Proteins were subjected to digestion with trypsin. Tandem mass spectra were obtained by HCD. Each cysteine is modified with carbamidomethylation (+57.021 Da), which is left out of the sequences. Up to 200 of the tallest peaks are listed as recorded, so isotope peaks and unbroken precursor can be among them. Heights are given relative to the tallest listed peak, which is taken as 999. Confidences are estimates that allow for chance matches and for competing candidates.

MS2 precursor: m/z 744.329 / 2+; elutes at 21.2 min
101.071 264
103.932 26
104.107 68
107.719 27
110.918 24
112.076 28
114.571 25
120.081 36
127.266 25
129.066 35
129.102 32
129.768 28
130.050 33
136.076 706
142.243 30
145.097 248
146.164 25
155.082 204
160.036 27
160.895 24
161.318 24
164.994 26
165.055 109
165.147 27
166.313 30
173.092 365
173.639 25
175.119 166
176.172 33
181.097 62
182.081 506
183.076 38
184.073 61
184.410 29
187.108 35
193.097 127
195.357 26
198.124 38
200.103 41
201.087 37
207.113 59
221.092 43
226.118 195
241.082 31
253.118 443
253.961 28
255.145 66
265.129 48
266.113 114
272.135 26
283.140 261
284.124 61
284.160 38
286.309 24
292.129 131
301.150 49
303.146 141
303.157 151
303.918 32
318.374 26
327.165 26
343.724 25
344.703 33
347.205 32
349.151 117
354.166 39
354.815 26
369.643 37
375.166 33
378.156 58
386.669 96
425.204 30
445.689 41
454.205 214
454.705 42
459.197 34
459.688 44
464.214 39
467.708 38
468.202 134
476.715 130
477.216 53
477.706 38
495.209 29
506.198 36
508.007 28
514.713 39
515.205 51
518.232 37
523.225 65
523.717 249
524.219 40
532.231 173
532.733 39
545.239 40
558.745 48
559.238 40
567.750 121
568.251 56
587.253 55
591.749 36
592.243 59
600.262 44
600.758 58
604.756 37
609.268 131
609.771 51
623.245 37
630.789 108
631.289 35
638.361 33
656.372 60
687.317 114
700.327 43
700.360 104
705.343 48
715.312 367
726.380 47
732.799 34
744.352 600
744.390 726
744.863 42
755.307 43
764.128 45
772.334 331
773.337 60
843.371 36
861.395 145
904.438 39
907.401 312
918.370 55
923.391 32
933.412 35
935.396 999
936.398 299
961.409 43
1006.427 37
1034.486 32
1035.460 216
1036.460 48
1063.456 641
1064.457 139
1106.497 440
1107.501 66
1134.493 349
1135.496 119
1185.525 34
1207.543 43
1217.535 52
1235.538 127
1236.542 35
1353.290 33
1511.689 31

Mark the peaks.
ion	m/z
y1 +Y	182.081
y2 +A	253.118
y3 +T	354.166
y4 +A	425.204
b5	587.253
b6 +Q	715.312
b7 +G	772.334
b7²⁺	386.669
b8 +Y	935.396
b8²⁺	468.202
b9 +Q	1063.456
b9²⁺	532.231
b10 +A	1134.493
b10²⁺	567.750
b11 +T	1235.538
b6-H2O²⁺	349.151
b7-NH3	755.307
b7-NH3²⁺	378.156
b8-NH3	918.370
b8-H2O²⁺	459.197
b8-NH3²⁺	459.688
b9-H2O²⁺	523.225
b9-NH3²⁺	523.717
b10-H2O²⁺	558.745
b10-NH3²⁺	559.238
b11-H2O	1217.535
b11-H2O²⁺	609.268
a6	687.317
a8	907.401
a9	1035.460
a10	1106.497
a11	1207.543
internal AT-CO	145.097
internal AT-H2O	155.082
internal AT	173.092
internal GY-CO	193.097
internal QA	200.103
internal GY	221.092
internal QAT-H2O	283.140
internal YQ	292.129
internal QAT	301.150
internal YQAT	464.214
imm. Q	101.071
imm. Y	136.076
b9-NH3²⁺+i	524.219
b9²⁺+i	532.733
b10²⁺+i	568.251
b11-H2O²⁺+i	609.771
b7+i	773.337
b8+i	936.398
a9+i	1036.460
b9+i	1064.457
a10+i	1107.501
b10+i	1135.496
b11+i	1236.542

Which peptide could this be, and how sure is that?
SDNRNQGYQATAY
Confidence: 0.99
Competing matches: -

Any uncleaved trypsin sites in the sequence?
The enzyme failed to cut after R4, giving a count of 1.